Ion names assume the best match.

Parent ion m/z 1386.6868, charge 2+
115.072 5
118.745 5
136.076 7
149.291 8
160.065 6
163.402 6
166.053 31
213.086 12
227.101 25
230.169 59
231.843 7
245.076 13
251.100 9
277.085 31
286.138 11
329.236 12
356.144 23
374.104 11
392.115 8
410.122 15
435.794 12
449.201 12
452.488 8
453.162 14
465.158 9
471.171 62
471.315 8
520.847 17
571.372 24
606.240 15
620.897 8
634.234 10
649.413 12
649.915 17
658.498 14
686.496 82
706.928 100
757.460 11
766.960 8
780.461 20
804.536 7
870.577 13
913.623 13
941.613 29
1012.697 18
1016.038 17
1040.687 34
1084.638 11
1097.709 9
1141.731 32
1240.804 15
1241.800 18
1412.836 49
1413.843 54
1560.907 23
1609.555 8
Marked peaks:
  166.053 y1 +M[Oxidation]
  410.122 y3 +DE
  329.236 b1 +[TMT6plex]-V
  686.496 b2 +K[TMT6plex]
  870.577 b4 +PS
  941.613 b5 +A
  1040.687 b6 +V
  1141.731 b7 +T
  1240.804 b8 +V
  1412.836 b10 +GD
  706.928 b10²⁺
  780.461 b11²⁺ +F
  277.085 y2-H2O
  392.115 y3-H2O
  658.498 a2
  913.623 a5
  227.101 int. PE
  245.076 int. ED
  286.138 int. GLD
  356.144 int. PEE
  449.201 int. DYGL
  465.158 int. EDYG
  471.171 int. PEED
  634.234 int. PEEDY
  136.076 imm Y
  230.169 cleaved tag
  1241.800 b8 iso1
  1413.843 b10 iso1
Best hit: [TMT6plex]-VK[TMT6plex]PSAVTVGDFPEEDYGLDEM[Oxidation] - confident, 99%
Modifications: a TMT 6/10/11-plex tag on the N-terminus, a TMT 6/10/11-plex tag on K2 and oxidation on M21
Formula: C117[13C]8H192N24[15N]2O42S
Monoisotopic mass: 2771.3617 Da
Precursor mass error: -1.0 ppm
Bond coverage: 11 of 20
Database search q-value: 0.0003
Protein match: Tubulin-folding cofactor B (Tbcb, Q9D1E6)
Taxon: Mus musculus
Precursor neutral mass: 2771.359 Da
Termini: one end was not made by the enzyme

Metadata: The study's record names Homo sapiens and Mus musculus. The study identifies ubiquitination substrates of the E3 ligase TRIM2 with ubiquitin-specific proximity labelling and TMT proteomics in transfected HEK293-T cells, maps TMEM106B ubiquitination sites and interactors, and profiles the full proteome of wild type versus TRIM2/TRIM3 double knockout mouse stem cell-derived neurons. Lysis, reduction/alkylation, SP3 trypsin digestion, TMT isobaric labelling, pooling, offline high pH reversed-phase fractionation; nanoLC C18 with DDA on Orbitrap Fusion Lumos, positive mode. Experimental condition: method: TMT isobaric labelling, high pH reversed-phase fractionation, nanoLC-MS/MS DDA; fraction: fraction 11. Proteolytic enzyme: trypsin. Frag. method: HCD.